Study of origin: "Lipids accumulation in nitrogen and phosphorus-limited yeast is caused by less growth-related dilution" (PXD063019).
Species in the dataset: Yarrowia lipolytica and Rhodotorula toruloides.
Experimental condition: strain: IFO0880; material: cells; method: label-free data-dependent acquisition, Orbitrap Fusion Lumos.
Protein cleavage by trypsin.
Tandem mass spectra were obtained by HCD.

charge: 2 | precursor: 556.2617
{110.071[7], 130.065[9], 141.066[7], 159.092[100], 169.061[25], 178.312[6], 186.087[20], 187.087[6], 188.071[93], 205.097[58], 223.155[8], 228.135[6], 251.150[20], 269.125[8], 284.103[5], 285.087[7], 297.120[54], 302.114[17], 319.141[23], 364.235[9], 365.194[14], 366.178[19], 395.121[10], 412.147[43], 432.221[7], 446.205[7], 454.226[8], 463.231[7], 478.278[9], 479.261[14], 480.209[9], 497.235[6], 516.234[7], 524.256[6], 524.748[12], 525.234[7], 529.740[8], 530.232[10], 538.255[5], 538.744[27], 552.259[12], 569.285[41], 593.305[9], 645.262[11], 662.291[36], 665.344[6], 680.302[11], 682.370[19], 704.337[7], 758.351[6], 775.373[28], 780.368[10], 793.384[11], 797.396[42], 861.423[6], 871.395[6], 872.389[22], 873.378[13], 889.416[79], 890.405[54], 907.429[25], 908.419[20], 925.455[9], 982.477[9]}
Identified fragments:
y1	205.097
y2	319.141
y3	432.221
y4	569.285
y5	682.370
y6	797.396
y7	925.455
y7²⁺	463.231
y8	982.477
b6	680.302
b7	793.384
b8	907.429
y1-H2O	187.087
y2-NH3	302.114
y4-NH3	552.259
y5-NH3	665.344
y6-NH3	780.368
b2-H2O	169.061
b3-H2O	297.120
b4-H2O	412.147
b5-H2O	525.234
b6-H2O	662.291
b7-H2O	775.373
b8-H2O	889.416
b8-NH3	890.405
internal-GQ	186.087
internal-IH-CO	223.155
internal-IN	228.135
internal-IH	251.150
internal-IHI	364.235
internal-HIN	365.194
internal-DIH	366.178
internal-IHIN	478.278
internal-DIHI	479.261
immonium H	110.071
immonium W	159.092
Proposed sequence: EGQDIHINW (very high, 99%)
Modifications: none
Formula: C49H70N14O16
Calculated monoisotopic mass: 1110.5094 Da
Precursor mass error: -0.5 ppm
Intensity explained: 71%
Bond coverage: 8 of 8
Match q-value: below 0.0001
Peptide ends: one end was not made by the enzyme
Order taken from the database: none